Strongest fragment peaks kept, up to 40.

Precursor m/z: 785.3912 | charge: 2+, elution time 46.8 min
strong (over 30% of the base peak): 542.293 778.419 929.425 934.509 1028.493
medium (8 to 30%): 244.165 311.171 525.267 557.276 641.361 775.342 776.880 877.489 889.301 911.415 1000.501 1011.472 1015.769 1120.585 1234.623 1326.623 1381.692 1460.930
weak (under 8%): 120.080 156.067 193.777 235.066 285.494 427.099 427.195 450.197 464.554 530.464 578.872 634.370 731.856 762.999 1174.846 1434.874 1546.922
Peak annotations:
y2 244.165
y5 542.293
y6 641.361
y7 778.419
y8 877.489
y9 934.509
y10 1120.585
y11 1234.623
y12 1381.692
b4 450.197
b8 929.425
b9 1028.493
b12 1326.623
y5-NH3 525.267
b7-NH3 775.342
b8-H2O 911.415
b9-NH3 1011.472
a9 1000.501
prec-NH3^2 776.880
immonium F 120.080
ID: TSFNWGVHVPSNPK, 99%
Chemical formula: C72H104N20O20 | Mass error: -3.6 ppm | Explained intensity: 73% | Bonds covered: 9 of 13 | From protein: Methionine--tRNA ligase (metG, P67578) | Position in protein: 218-231 | Order not fixed by the main ion series: T1-S2, P10-N12, P13-K14

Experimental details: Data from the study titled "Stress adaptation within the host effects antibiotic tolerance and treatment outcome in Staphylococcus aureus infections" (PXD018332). Organism of origin: Staphylococcus aureus. Sample conditions: extract: insoluble protein fraction, trypsin digest. Proteolytic enzyme: trypsin. The experiment used Q Exactive as its mass spectrometer.